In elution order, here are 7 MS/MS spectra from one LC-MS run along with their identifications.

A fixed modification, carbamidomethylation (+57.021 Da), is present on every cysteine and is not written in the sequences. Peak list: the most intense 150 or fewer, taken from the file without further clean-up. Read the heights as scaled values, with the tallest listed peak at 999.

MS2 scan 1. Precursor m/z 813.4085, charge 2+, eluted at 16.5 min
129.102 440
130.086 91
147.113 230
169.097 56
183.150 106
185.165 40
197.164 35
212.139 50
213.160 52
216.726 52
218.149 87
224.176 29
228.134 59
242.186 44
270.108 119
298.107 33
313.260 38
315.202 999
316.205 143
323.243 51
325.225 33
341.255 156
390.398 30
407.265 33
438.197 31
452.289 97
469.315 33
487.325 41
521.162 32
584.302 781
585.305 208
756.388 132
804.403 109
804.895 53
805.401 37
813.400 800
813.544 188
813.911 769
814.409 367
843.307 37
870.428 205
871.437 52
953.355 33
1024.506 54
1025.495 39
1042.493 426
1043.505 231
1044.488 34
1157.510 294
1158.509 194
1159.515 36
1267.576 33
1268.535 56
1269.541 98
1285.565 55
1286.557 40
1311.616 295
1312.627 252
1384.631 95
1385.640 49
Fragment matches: 147.11 -> y1 | 218.15 -> y2 | 315.20 -> y3 | 584.30 -> y6 | 870.43 -> y9 | 1157.51 -> y12 | 1285.57 -> y13 | 1384.63 -> y14 | 242.19 -> b2 | 341.26 -> b3 | 469.32 -> b4 | 756.39 -> b7 | 1311.62 -> b13 | 129.10 -> y1-H2O | 130.09 -> y1-NH3 | 1268.54 -> y13-NH3 | 224.18 -> b2-H2O | 323.24 -> b3-H2O | 452.29 -> b4-NH3 | 1024.51 -> b10-H2O | 1025.50 -> b10-NH3 | 313.26 -> a3 | 804.40 -> prec-H2O 2+ | 169.10 -> PA internal | 185.17 -> LV-CO internal | 213.16 -> LV internal | 228.13 -> VQ internal | 270.11 -> PGD internal | 438.20 -> PGDPA internal | 316.21 -> y3 isotope | 585.31 -> y6 isotope | 871.44 -> y9 isotope | 1158.51 -> y12 isotope | 1159.52 -> y12 2nd isotope | 1286.56 -> y13 isotope | 1312.63 -> b13 isotope | 1385.64 -> y14 isotope
Peptide call: KLVQDGDGTQPGDPAK - confident
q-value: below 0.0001; Taxon: Frankia alni

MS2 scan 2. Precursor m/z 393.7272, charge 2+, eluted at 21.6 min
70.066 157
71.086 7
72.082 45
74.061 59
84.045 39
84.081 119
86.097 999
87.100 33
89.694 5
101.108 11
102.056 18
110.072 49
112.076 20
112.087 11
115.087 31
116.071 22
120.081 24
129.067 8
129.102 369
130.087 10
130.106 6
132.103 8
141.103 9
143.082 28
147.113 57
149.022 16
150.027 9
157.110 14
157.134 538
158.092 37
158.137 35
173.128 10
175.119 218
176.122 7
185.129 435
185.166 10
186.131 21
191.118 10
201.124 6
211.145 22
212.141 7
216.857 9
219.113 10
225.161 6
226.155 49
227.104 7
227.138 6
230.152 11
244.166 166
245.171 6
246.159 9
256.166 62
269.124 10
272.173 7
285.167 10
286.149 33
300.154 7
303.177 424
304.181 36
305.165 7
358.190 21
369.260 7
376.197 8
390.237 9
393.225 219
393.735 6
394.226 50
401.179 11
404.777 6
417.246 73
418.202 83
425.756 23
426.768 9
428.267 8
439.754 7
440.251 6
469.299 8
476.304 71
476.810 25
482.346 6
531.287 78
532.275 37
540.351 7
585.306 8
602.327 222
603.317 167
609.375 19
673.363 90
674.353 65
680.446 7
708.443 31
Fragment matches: 175.12 -> y1 | 303.18 -> y2 | 418.20 -> y3 | 531.29 -> y4 | 602.33 -> y5 | 673.36 -> y6 | 185.13 -> b2 | 256.17 -> b3 | 157.11 -> y1-H2O | 158.09 -> y1-NH3 | 285.17 -> y2-H2O | 286.15 -> y2-NH3 | 401.18 -> y3-NH3 | 157.13 -> a2 | 115.09 -> AA-CO internal | 143.08 -> AA internal | 300.15 -> ALD internal | 84.05 -> imm(Q-NH3) | 86.10 -> imm(L/I) | 112.09 -> imm(R-NH3) | 87.10 -> imm(L/I) isotope | 158.14 -> a2 isotope | 176.12 -> y1 isotope | 186.13 -> b2 isotope | 304.18 -> y2 isotope
Peptide call: LAALDQR - confident
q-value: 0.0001; Taxon: Frankia alni

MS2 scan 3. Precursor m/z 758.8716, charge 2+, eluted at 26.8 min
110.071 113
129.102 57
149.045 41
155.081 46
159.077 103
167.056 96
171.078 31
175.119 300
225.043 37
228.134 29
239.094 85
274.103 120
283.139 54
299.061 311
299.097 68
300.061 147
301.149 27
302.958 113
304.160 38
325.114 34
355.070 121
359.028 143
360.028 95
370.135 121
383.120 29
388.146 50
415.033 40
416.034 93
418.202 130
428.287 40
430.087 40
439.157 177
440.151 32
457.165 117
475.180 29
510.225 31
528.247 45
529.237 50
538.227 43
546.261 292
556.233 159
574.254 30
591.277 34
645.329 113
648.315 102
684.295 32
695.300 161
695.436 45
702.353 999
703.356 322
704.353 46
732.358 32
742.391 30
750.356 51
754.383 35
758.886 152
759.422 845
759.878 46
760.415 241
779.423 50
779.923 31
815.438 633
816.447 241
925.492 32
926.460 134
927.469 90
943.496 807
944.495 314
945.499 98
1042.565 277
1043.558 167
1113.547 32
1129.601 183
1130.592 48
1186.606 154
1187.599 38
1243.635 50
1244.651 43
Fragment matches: 175.12 -> y1 | 304.16 -> y2 | 418.20 -> y3 | 546.26 -> y4 | 645.33 -> y5 | 702.35 -> y6 | 815.44 -> y7 | 943.50 -> y8 | 1042.57 -> y9 | 1129.60 -> y10 | 1186.61 -> y11 | 1243.64 -> y12 | 159.08 -> b2 | 274.10 -> b3 | 388.15 -> b5 | 475.18 -> b6 | 574.25 -> b7 | 528.25 -> y4-H2O | 529.24 -> y4-NH3 | 925.49 -> y8-H2O | 926.46 -> y8-NH3 | 370.14 -> b5-H2O | 457.17 -> b6-H2O | 556.23 -> b7-H2O | 684.30 -> b8-H2O | 750.36 -> prec-NH3 2+ | 228.13 -> VQ internal | 301.15 -> GGSV internal | 703.36 -> y6 isotope | 816.45 -> y7 isotope | 927.47 -> y8-NH3 isotope | 944.50 -> y8 isotope | 945.50 -> y8 2nd isotope | 1187.60 -> y11 isotope
Peptide call: TGDGGSVQLGVQNER - confident
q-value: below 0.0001; Taxon: Frankia alni

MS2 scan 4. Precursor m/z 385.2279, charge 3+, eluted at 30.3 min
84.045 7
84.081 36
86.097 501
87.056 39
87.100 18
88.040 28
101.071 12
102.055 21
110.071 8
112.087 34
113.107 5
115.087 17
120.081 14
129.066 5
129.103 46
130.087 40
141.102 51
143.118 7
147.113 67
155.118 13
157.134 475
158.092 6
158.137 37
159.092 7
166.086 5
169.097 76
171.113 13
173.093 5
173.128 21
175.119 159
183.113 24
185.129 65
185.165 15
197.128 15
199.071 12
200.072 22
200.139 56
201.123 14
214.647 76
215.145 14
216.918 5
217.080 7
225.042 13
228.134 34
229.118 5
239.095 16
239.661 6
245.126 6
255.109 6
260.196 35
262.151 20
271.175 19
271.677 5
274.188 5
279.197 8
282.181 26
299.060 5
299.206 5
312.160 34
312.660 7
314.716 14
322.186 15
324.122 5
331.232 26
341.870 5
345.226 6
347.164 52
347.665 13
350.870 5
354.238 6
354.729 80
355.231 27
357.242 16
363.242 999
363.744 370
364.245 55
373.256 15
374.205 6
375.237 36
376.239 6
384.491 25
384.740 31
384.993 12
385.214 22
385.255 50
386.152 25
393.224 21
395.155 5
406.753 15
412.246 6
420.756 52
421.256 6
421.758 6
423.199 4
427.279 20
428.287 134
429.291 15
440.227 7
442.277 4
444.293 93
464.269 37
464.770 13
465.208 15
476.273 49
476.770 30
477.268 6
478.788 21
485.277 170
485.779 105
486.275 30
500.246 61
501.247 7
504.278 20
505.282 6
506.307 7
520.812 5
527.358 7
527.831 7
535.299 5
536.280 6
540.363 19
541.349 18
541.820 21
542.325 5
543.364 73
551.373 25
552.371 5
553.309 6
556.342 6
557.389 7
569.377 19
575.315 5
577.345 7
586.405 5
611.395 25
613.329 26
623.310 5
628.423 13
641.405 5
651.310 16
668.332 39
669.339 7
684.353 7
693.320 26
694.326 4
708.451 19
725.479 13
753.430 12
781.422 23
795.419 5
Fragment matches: 175.12 -> y1 | 557.39 -> y4 | 279.20 -> y4 2+ | 628.42 -> y5 | 314.72 -> y5 2+ | 725.48 -> y6 | 363.24 -> y6 2+ | 420.76 -> y7 2+ | 485.28 -> y8 2+ | 541.82 -> y9 2+ | 185.13 -> b2 | 158.09 -> y1-NH3 | 427.28 -> y3-NH3 | 540.36 -> y4-NH3 | 611.40 -> y5-NH3 | 708.45 -> y6-NH3 | 354.73 -> y6-NH3 2+ | 412.25 -> y7-NH3 2+ | 476.27 -> y8-H2O 2+ | 157.13 -> a2 | 141.10 -> PA-CO internal | 169.10 -> PA internal | 282.18 -> PAL internal | 84.05 -> imm(E-H2O) | 86.10 -> imm(L/I) | 88.04 -> imm(D) | 102.06 -> imm(E) | 112.09 -> imm(R-NH3) | 87.10 -> imm(L/I) isotope | 158.14 -> a2 isotope | 355.23 -> y6-NH3 2+ isotope | 363.74 -> y6 2+ isotope | 364.25 -> y6 2+ 2nd isotope | 421.26 -> y7 2+ isotope | 421.76 -> y7 2+ 2nd isotope | 476.77 -> y8-H2O 2+ isotope | 477.27 -> y8-H2O 2+ 2nd isotope | 485.78 -> y8 2+ isotope | 542.33 -> y9 2+ isotope
Peptide call: AIEDPALLRR - confident
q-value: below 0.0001; Taxon: Frankia alni

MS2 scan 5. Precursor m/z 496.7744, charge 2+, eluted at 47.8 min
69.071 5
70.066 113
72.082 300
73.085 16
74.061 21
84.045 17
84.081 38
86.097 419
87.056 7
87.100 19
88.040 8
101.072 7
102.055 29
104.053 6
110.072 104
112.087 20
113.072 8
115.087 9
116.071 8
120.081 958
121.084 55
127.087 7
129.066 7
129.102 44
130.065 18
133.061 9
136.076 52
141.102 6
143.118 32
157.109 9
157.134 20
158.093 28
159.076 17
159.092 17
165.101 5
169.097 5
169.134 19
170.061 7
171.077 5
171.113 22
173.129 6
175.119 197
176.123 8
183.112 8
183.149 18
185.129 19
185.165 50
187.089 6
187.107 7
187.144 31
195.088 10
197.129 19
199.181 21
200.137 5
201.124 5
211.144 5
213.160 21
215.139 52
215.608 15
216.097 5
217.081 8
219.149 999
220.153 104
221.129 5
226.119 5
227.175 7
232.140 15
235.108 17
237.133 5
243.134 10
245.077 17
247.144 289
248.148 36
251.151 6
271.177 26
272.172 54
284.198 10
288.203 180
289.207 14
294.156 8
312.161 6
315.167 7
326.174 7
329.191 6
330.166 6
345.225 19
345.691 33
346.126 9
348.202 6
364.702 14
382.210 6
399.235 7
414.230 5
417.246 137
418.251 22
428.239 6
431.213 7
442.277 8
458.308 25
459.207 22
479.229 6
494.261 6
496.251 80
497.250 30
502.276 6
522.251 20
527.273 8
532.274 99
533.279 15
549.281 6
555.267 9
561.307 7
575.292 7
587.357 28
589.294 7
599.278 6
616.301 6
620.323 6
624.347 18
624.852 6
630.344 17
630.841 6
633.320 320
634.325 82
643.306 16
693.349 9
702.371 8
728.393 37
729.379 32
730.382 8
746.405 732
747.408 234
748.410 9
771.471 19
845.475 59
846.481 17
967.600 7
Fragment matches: 175.12 -> y1 | 288.20 -> y2 | 417.25 -> y3 | 532.27 -> y4 | 633.32 -> y5 | 746.41 -> y6 | 845.48 -> y7 | 247.14 -> b2 | 157.11 -> y1-H2O | 158.09 -> y1-NH3 | 271.18 -> y2-NH3 | 399.24 -> y3-H2O | 728.39 -> y6-H2O | 729.38 -> y6-NH3 | 364.70 -> y6-H2O 2+ | 219.15 -> a2 | 185.17 -> VL-CO internal | 187.14 -> LT-CO internal | 197.13 -> LT-H2O internal | 213.16 -> VL internal | 215.14 -> LT internal | 217.08 -> TD internal | 243.13 -> EL internal | 245.08 -> DE internal | 330.17 -> LTD internal | 346.13 -> TDE internal | 459.21 -> LTDE internal | 72.08 -> imm(V) | 74.06 -> imm(T) | 84.05 -> imm(E-H2O) | 86.10 -> imm(L/I) | 88.04 -> imm(D) | 102.06 -> imm(E) | 112.09 -> imm(R-NH3) | 120.08 -> imm(F) | 73.09 -> imm(V) isotope | 87.10 -> imm(L/I) isotope | 121.08 -> imm(F) isotope | 176.12 -> y1 isotope | 220.15 -> a2 isotope | 248.15 -> b2 isotope | 289.21 -> y2 isotope | 418.25 -> y3 isotope | 533.28 -> y4 isotope | 634.33 -> y5 isotope | 730.38 -> y6-NH3 isotope | 747.41 -> y6 isotope | 748.41 -> y6 2nd isotope | 846.48 -> y7 isotope
Peptide call: FVLTDELR - confident
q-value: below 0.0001; Taxon: Frankia alni

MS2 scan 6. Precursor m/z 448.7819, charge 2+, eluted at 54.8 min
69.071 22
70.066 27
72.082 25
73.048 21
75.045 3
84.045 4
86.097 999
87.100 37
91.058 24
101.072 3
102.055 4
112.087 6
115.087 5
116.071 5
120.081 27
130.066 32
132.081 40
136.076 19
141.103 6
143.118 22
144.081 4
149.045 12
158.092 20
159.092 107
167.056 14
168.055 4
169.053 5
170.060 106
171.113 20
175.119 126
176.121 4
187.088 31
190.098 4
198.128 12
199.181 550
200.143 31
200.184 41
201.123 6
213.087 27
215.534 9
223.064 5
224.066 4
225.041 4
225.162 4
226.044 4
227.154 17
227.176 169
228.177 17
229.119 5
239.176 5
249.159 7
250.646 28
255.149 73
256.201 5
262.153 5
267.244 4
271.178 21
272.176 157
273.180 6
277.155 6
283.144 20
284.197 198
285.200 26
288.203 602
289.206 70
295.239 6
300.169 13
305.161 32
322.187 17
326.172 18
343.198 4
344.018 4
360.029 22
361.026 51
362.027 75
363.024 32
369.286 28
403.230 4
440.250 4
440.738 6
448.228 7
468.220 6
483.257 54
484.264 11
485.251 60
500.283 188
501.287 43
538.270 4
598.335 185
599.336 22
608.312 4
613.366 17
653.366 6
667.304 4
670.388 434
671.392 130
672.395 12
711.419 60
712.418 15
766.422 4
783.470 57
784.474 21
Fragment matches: 175.12 -> y1 | 288.20 -> y2 | 403.23 -> y3 | 500.28 -> y4 | 250.65 -> y4 2+ | 613.37 -> y5 | 670.39 -> y6 | 783.47 -> y7 | 227.18 -> b2 | 284.20 -> b3 | 158.09 -> y1-NH3 | 271.18 -> y2-NH3 | 483.26 -> y4-NH3 | 653.37 -> y6-NH3 | 199.18 -> a2 | 256.20 -> a3 | 143.12 -> LG-CO internal | 171.11 -> LG internal | 201.12 -> DL-CO internal | 213.09 -> PD internal | 229.12 -> DL internal | 326.17 -> LPD internal | 70.07 -> imm(P) | 86.10 -> imm(L/I) | 112.09 -> imm(R-NH3) | 87.10 -> imm(L/I) isotope | 176.12 -> y1 isotope | 200.18 -> a2 isotope | 228.18 -> b2 isotope | 285.20 -> b3 isotope | 289.21 -> y2 isotope | 484.26 -> y4-NH3 isotope | 501.29 -> y4 isotope | 671.39 -> y6 isotope | 672.40 -> y6 2nd isotope | 784.47 -> y7 isotope
Peptide call: ILGLPDLR - confident
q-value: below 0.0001; Taxon: Frankia alni

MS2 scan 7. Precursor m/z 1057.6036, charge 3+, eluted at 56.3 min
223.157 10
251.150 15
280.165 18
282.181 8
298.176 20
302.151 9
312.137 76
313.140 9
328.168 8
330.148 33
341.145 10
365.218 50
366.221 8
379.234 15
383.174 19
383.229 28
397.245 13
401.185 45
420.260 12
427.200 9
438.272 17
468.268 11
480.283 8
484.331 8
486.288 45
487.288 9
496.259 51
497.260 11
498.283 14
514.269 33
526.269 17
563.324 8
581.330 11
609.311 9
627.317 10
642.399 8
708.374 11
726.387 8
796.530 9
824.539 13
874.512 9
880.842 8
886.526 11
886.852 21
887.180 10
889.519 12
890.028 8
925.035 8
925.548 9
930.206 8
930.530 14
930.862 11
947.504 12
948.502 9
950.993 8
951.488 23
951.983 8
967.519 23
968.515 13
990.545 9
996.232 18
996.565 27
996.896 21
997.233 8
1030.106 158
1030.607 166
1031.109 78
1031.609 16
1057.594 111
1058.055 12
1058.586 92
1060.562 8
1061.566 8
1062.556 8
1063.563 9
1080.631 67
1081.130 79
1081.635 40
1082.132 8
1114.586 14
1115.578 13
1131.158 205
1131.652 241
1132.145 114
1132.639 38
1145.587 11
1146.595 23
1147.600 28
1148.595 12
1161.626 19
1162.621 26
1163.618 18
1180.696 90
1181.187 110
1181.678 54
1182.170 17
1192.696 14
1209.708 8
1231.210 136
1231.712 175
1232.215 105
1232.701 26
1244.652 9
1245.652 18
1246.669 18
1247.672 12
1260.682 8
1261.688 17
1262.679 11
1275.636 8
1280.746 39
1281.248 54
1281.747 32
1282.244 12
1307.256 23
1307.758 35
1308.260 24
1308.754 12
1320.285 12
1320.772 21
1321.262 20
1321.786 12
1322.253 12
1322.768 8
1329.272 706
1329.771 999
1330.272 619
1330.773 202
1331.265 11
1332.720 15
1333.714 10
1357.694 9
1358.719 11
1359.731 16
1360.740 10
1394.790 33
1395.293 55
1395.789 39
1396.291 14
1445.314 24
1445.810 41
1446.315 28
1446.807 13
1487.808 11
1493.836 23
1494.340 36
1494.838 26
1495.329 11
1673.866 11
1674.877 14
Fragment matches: 824.54 -> y8 | 1192.70 -> y12 | 889.52 -> y18 2+ | 925.04 -> y19 2+ | 1030.11 -> y21 2+ | 1080.63 -> y22 2+ | 1131.16 -> y23 2+ | 1180.70 -> y24 2+ | 1231.21 -> y25 2+ | 1280.75 -> y26 2+ | 1329.27 -> y27 2+ | 1394.79 -> y28 2+ | 1445.31 -> y29 2+ | 1493.84 -> y30 2+ | 996.23 -> y30 3+ | 282.18 -> b3 | 383.23 -> b4 | 514.27 -> b5 | 365.22 -> b4-H2O | 496.26 -> b5-H2O | 280.17 -> PVT-H2O internal | 298.18 -> PVT internal | 312.14 -> PTM-H2O internal | 328.17 -> MPV internal | 330.15 -> PTM internal | 397.25 -> PVTV internal | 427.20 -> PTMP internal | 526.27 -> PTMPV internal | 627.32 -> PTMPVT internal | 313.14 -> PTM-H2O internal isotope | 366.22 -> b4-H2O isotope | 497.26 -> b5-H2O isotope | 890.03 -> y18 2+ isotope | 996.57 -> y30 3+ isotope | 996.90 -> y30 3+ 2nd isotope | 997.23 -> y30 3+ 3rd isotope | 1030.61 -> y21 2+ isotope | 1031.11 -> y21 2+ 2nd isotope | 1031.61 -> y21 2+ 3rd isotope | 1081.13 -> y22 2+ isotope | 1081.64 -> y22 2+ 2nd isotope | 1082.13 -> y22 2+ 3rd isotope | 1131.65 -> y23 2+ isotope | 1132.15 -> y23 2+ 2nd isotope | 1132.64 -> y23 2+ 3rd isotope | 1231.71 -> y25 2+ isotope | 1232.22 -> y25 2+ 2nd isotope | 1281.25 -> y26 2+ isotope | 1281.75 -> y26 2+ 2nd isotope | 1282.24 -> y26 2+ 3rd isotope | 1329.77 -> y27 2+ isotope | 1330.27 -> y27 2+ 2nd isotope | 1330.77 -> y27 2+ 3rd isotope | 1395.29 -> y28 2+ isotope | 1395.79 -> y28 2+ 2nd isotope | 1396.29 -> y28 2+ 3rd isotope | 1445.81 -> y29 2+ isotope | 1446.32 -> y29 2+ 2nd isotope | 1446.81 -> y29 2+ 3rd isotope | 1494.34 -> y30 2+ isotope | 1494.84 -> y30 2+ 2nd isotope | 1495.33 -> y30 2+ 3rd isotope
Peptide call: ALPTMPVTVTTPLATTAGVRPAAEAVVAPVLR - probable
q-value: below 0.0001; Taxon: Frankia alni

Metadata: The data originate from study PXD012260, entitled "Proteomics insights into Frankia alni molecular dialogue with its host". Sample from Frankia alni ACN14a. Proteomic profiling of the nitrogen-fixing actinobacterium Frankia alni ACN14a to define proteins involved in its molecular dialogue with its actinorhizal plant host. Conditions of this sample: strain: ACN14a. Digestion protease: trypsin. Acquisition was done on Q Exactive.